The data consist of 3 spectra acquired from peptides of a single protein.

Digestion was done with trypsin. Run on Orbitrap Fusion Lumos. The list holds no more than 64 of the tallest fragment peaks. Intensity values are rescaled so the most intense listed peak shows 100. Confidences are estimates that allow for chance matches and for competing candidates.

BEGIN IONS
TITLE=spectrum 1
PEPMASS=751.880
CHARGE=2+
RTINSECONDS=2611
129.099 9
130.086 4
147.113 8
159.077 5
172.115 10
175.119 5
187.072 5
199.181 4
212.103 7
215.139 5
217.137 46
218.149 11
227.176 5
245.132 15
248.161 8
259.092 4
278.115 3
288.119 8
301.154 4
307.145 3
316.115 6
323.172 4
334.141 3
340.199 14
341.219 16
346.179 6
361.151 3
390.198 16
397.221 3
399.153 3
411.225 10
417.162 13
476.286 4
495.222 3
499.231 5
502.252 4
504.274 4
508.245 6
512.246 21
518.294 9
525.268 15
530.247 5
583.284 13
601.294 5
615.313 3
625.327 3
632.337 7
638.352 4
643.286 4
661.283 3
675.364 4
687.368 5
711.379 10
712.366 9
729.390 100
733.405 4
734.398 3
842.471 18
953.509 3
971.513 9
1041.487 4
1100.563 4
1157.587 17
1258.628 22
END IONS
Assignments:
- y1-NH3, 130.09
- y1, 147.11
- internal TG, 159.08
- internal GE, 187.07
- internal PN, 212.10
- internal LT, 215.14
- a2, 217.14
- y2, 218.15
- b2, 245.13
- internal EE, 259.09
- internal TGE, 288.12
- internal GEE, 316.12
- internal PNK, 340.20
- b3, 346.18
- y4, 390.20
- internal PNKG, 397.22
- internal TGEE, 417.16
- internal PNKGD, 512.25
- y5, 518.29
- internal PNKGDA, 583.28
- y6-NH3, 615.31
- y6, 632.34
- b6, 661.28
- y7-H2O, 711.38
- y7-NH3, 712.37
- y7, 729.39
- y8, 842.47
- y9-H2O, 953.51
- y9, 971.51
- y10, 1100.56
- y11, 1157.59
- y12, 1258.63
Rank 1: MLTGEEIPNKGDAK
Certainty: 99%

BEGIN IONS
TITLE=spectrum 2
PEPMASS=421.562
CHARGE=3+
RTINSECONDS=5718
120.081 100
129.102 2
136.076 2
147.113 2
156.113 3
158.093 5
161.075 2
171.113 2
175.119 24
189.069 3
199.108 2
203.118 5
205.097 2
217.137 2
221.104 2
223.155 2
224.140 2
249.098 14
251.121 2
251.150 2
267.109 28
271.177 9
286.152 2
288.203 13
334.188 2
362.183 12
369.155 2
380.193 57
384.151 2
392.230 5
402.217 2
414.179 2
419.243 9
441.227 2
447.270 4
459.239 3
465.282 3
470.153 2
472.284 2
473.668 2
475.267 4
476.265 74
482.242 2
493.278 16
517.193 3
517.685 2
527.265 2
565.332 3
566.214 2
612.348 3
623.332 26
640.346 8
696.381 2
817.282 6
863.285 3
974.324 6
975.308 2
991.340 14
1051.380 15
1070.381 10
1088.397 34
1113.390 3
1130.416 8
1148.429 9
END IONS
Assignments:
- immonium F, 120.08
- y1-NH3, 158.09
- internal GM-CO, 161.08
- y1, 175.12
- internal GM, 189.07
- internal FG, 205.10
- internal HL-CO, 223.16
- b2-H2O, 249.10
- internal HL, 251.15
- b2, 267.11
- y2-NH3, 271.18
- y2, 288.20
- b3-H2O, 362.18
- b3, 380.19
- y3-NH3, 402.22
- y3, 419.24
- y4-NH3, 459.24
- a4, 465.28
- b4-H2O, 475.27
- y4, 476.27
- b4, 493.28
- a5, 612.35
- y5, 623.33
- b5, 640.35
Rank 1: EHLIFFGMLR
Certainty: 99%

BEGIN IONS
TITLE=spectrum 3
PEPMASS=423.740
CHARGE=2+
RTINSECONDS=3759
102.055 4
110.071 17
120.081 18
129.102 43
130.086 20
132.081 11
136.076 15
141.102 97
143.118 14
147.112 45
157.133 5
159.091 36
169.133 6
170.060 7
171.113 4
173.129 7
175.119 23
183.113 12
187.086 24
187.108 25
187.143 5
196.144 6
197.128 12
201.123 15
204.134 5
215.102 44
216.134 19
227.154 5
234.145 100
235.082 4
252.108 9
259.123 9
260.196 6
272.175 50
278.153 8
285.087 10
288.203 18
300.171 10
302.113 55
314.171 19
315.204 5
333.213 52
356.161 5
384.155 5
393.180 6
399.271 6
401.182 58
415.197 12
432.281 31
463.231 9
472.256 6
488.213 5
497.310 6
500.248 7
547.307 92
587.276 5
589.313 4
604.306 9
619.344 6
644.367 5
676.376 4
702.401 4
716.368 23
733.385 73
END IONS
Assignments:
- y1-H2O, 129.10
- y1-NH3, 130.09
- y1, 147.11
- immonium W, 159.09
- internal VS, 187.11
- internal DV, 215.10
- y2-H2O, 216.13
- y2, 234.15
- a2, 272.18
- b2, 300.17
- internal WD, 302.11
- internal DVV, 314.17
- y3-H2O, 315.20
- y3, 333.21
- internal WDV, 401.18
- b3, 415.20
- y4, 432.28
- internal WDVV, 500.25
- y5, 547.31
- y6, 733.39
Rank 1: LWDVVSK
Certainty: 99%

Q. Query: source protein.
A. ABC transporter domain-containing protein (g.37359, A0A1B6GZC0, Cuerna arida).

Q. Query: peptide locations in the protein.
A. EHLIFFGMLR (162-171), MLTGEEIPNKGDAK (923-936), LWDVVSK (1048-1054).

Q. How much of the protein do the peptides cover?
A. The peptides cover 31 of the 1097 residues, i.e. 3%.